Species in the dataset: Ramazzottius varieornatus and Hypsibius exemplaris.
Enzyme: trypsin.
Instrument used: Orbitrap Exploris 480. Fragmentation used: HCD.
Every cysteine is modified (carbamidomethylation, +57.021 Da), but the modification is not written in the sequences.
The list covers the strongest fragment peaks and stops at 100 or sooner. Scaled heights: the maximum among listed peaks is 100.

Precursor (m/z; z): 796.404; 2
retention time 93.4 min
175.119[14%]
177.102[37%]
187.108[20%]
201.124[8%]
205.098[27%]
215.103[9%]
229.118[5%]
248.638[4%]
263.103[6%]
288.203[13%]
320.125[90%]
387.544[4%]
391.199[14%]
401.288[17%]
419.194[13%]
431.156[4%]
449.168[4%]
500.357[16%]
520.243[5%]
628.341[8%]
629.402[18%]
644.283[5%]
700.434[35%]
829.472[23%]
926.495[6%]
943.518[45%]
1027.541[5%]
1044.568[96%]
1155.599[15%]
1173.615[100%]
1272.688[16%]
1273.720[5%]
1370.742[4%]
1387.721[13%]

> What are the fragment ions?
y1 = 175.12 | y2 = 288.20 | y3 = 401.29 | y4 = 500.36 | y5 = 629.40 | y6 = 700.43 | y7 = 829.47 | y8 = 943.52 | y9 = 1044.57 | y10 = 1173.62 | y11 = 1272.69 | y12 = 1387.72 | b2 = 205.10 | b3 = 320.13 | b4 = 419.19 | y8-NH3 = 926.50 | y9-NH3 = 1027.54 | y10-H2O = 1155.60 | a2 = 177.10 | a4 = 391.20 | int. DV-CO = 187.11 | int. VE-CO = 201.12 | int. DV = 215.10 | int. VE = 229.12 | int. FD = 263.10

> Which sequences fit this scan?
GFDVETNEAEVILR [almost certain]